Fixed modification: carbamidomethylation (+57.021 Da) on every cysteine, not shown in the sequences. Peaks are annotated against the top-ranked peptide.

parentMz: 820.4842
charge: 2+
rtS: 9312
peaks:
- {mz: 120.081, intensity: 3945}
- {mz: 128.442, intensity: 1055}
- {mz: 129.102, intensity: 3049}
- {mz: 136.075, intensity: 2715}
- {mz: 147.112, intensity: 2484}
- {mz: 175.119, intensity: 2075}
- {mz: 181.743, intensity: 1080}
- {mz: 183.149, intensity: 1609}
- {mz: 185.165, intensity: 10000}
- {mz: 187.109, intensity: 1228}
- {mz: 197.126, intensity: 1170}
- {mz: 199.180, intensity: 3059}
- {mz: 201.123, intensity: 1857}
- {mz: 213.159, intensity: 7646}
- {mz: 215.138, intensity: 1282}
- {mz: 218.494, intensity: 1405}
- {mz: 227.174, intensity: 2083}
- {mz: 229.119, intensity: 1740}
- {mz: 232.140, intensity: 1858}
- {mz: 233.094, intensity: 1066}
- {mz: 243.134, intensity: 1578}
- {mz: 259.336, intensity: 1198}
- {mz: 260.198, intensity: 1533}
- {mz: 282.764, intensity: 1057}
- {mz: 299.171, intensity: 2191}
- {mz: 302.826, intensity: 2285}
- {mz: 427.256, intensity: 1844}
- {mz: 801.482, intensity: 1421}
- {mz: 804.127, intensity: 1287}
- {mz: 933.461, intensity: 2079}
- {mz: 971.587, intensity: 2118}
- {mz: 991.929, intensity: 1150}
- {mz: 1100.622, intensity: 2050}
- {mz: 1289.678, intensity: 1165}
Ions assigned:
| m/z | ion |
|---|---|
| 147.112 | y(1) +K |
| 260.198 | y(2) +L |
| 801.482 | y(7) |
| 971.587 | y(9) +GI |
| 1100.622 | y(10) +E |
| 213.159 | b(2) +IV |
| 427.256 | b(4) +VD |
| 129.102 | y(1)-H2O |
| 185.165 | a(2) |
| 299.171 | internal GIQ |
Sequences that fit:
  IVVDLEGIQLNSVLK, probability 99%
Mods: none | Elemental formula: C74H130N18O23 | Theoretical neutral mass: 1638.9556 Da | Precursor error: -1.1 ppm | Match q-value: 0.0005 | Protein's organism: Proteus mirabilis | Neutral mass: 1638.954 Da

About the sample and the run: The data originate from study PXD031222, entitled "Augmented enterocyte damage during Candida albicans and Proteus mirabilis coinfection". The study covers Candida albicans and Proteus mirabilis HI4320. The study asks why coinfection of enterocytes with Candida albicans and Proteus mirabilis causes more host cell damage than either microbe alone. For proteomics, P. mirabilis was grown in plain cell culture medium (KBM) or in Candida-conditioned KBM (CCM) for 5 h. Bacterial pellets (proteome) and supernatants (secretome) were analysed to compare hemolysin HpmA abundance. Conditions of this sample: strain: HI4320; medium: KBM cell culture medium; treatment: none (unconditioned medium); time: 5 h. The proteins underwent trypsin digestion. Instrument = Q Exactive HF.